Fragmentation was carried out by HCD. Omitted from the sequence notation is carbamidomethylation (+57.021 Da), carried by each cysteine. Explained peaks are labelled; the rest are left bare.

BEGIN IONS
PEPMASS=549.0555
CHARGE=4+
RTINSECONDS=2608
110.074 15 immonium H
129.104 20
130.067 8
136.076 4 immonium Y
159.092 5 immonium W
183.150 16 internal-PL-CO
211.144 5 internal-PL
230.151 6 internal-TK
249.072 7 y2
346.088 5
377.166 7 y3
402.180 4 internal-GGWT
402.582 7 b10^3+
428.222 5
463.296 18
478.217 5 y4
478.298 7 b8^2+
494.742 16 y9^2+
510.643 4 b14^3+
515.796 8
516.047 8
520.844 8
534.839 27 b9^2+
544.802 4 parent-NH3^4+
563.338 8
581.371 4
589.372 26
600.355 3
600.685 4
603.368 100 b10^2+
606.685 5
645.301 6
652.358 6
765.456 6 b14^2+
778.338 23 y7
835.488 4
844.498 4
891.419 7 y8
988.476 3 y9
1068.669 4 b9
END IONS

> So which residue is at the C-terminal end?
Aspartate [D].

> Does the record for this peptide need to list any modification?
No.

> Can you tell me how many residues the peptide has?
A total of 19 residues.

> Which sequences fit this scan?
GYRRPVLLLHPLGGWTKDD
Estimated confidence: 99%

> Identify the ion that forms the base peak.
The peak at m/z 603.368 comes from b10^2+, that is, the first 10 residues (GYRRPVLLLH), charge 2+.

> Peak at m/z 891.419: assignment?
The signal at m/z 891.419 is annotated y8: the last 8 residues (LGGWTKDD), charge 1+.

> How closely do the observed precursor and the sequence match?
Calculated m/z: 549.0536; error: +3.4 ppm.

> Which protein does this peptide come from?
Bifunctional 3'-phosphoadenosine 5'-phosphosulfate synthase 1 (PAPSS1, O43252), residues 443 to 461.